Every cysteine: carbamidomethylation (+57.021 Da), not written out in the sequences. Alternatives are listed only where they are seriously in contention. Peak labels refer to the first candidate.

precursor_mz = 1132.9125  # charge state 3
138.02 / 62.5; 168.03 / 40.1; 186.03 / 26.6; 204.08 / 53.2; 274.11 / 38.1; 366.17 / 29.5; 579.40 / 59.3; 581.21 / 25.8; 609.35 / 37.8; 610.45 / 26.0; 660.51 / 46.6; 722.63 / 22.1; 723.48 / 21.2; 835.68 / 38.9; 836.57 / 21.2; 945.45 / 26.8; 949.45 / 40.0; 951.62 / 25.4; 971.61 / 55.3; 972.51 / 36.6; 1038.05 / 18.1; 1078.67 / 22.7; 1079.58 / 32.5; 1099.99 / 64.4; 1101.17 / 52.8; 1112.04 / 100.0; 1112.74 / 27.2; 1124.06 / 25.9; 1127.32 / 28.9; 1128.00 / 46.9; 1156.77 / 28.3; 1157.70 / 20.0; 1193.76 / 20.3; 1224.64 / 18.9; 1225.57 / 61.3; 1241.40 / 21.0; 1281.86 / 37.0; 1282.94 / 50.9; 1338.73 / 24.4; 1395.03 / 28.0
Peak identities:
660.51  y6
971.61  y9 +PVD
1156.77  y11 +GK
945.45  y17^2
1224.64  y22^2
1281.86  y23^2 +N
1395.03  y25^2 +II
609.35  b6
722.63  b7 +I
835.68  b8 +I
949.45  b9 +N
1193.76  b11 +PM[+15.9949]
1112.04  b20-H2O^2
1099.99  y30^3 or y10
1127.32  prec-H2O^3
836.57  b8 13C
972.51  y9 13C
1157.70  y11 13C
Proposed sequence: VPNQGIIINPM[+15.9949]LSDETNICN[+0.9840]GKPVDGLTTLR - tentative, 60%; else VPNQGIIINPM[+15.9949]LSDETN[+0.9840]ICNGKPVDGLTTLR - doubtful, 10%; else something unlisted - doubtful, 30%

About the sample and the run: The sample is from Homo sapiens. Recorded for this sample: material: neuron-derived exosomes from blood plasma; clinical group: Parkinson disease; extract: L1CAM immunocapture, S-trap tryptic digest. Proteolysis: trypsin. MS2 spectra: HCD, acquired on Orbitrap Fusion. Fragment m/z values are accurate only to about 0.5.